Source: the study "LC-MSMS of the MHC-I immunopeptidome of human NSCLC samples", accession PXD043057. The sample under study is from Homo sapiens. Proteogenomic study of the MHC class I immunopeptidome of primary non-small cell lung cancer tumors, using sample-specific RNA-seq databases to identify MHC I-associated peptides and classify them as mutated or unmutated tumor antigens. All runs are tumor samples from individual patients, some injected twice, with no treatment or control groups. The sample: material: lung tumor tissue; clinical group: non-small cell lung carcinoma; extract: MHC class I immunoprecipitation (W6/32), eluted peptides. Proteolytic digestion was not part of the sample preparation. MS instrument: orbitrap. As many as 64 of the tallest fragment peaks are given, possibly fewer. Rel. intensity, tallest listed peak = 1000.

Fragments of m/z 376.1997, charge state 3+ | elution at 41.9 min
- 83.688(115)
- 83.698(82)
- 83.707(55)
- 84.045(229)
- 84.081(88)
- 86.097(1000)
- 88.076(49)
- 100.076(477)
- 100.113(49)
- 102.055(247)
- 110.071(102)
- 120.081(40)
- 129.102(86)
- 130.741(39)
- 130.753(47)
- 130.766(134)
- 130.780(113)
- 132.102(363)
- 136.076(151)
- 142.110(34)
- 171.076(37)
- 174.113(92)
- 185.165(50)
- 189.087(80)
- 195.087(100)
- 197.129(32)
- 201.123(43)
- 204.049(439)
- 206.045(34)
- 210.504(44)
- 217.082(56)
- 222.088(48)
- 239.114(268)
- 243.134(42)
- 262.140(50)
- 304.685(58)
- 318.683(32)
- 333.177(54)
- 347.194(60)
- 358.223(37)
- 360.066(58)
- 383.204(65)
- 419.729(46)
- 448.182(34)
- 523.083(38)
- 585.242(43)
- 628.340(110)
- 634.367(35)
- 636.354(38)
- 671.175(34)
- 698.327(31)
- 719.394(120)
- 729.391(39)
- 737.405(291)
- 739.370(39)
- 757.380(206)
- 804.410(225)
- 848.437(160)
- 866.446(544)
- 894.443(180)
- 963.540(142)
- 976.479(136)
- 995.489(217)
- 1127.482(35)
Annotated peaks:
immonium E-H2O	84.045
immonium L/I	86.097
immonium E	102.055
immonium H	110.071
y1	132.102
b2	239.114
y2-H2O	243.134
b4++	262.140
b5++	318.683
b5	636.354
b6-H2O	719.394
b6	737.405
b7-H2O	848.437
b7	866.446
b8	995.489
Rank 1: THQRITEEL, 99%
Calculated monoisotopic mass: 1125.5778 Da
Error: -0.5 ppm
Bond coverage: 6 of 8
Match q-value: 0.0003
Protein's organism: Homo sapiens
Neutral mass: 1125.577 Da
Order not shown by the fragments: T1-H2, Q3-R4